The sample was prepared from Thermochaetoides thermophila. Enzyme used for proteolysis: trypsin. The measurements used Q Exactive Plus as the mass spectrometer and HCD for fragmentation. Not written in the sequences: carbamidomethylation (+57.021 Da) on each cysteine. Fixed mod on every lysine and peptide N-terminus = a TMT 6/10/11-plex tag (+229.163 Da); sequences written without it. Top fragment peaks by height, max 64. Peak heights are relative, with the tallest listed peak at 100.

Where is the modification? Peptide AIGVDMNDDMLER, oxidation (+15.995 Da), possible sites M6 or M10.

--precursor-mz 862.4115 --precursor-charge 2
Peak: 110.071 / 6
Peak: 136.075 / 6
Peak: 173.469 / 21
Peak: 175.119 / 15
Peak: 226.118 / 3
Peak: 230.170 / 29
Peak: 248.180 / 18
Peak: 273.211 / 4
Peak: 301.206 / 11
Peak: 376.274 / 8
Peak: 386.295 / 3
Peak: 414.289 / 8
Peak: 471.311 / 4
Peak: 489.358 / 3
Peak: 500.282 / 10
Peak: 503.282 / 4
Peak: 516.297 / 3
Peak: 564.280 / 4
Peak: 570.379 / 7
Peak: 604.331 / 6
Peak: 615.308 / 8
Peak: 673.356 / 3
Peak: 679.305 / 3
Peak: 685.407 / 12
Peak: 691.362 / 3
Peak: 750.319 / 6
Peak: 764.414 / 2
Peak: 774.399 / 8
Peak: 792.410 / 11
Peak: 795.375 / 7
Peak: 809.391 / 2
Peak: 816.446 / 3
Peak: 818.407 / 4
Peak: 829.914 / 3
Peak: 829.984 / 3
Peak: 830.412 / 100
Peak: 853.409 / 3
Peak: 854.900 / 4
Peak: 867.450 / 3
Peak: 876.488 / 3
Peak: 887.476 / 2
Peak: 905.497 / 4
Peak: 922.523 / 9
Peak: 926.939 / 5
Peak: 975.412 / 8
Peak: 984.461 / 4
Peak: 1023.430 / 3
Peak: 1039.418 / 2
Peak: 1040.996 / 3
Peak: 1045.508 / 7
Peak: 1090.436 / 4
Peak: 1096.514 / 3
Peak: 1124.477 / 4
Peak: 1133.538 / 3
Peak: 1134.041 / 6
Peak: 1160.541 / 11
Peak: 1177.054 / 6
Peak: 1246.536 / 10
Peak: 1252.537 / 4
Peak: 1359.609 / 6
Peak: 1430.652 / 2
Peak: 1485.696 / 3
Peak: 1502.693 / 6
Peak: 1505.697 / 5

A fit to y4+ at 564.280, b8+ at 1045.508 and b9+ at 1160.541 is obtained with M10 and not with M6. Answer: M10 (AIGVDMNDDM(+15.99)LER).

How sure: 0.99
Identified fragments: 175.119 [y1+], 230.170 [tag ion], 273.211 [a1+], 301.206 [b1+], 386.295 [a2+], 414.289 [b2+], 471.311 [b3+], 500.282 [y4-CH4SO+], 564.280 [y4+], 570.379 [b4+], 615.308 [y5-CH4SO+], 679.305 [y5+], 685.407 [b5+], 816.446 [b6+], 830.412 [p-CH4SO++], 853.409 [p-H2O++], 975.412 [y8-CH4SO+], 1039.418 [y8+], 1045.508 [b8+], 1090.436 [y9-CH4SO+], 1160.541 [b9+], 1246.536 [y11-CH4SO+], 1359.609 [y12-CH4SO+], 1485.696 [b12-CH4SO+]